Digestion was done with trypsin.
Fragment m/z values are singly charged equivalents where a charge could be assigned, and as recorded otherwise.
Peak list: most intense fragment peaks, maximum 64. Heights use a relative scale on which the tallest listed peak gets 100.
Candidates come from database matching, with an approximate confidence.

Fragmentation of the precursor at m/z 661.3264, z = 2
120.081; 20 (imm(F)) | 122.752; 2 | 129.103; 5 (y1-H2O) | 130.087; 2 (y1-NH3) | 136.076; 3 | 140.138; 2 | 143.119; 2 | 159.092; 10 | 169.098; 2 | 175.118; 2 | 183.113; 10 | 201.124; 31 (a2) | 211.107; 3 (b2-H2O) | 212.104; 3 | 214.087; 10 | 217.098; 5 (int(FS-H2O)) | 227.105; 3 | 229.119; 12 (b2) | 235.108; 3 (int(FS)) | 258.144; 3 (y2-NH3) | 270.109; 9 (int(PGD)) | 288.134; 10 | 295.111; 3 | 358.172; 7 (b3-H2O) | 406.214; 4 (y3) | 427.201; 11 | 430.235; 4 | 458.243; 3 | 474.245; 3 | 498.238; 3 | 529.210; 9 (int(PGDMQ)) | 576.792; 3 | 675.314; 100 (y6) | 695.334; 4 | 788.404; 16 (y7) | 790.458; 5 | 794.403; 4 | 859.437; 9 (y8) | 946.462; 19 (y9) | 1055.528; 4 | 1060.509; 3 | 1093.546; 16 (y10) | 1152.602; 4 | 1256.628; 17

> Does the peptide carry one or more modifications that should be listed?
Modifications to report: none.

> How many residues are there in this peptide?
Residue count: 12.

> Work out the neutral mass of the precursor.
1320.638 Da, obtained as 2 × (m/z − 1.00728).

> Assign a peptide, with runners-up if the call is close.
EVFSALPGDMQK
Reliability: very strong

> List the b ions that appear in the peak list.
b2.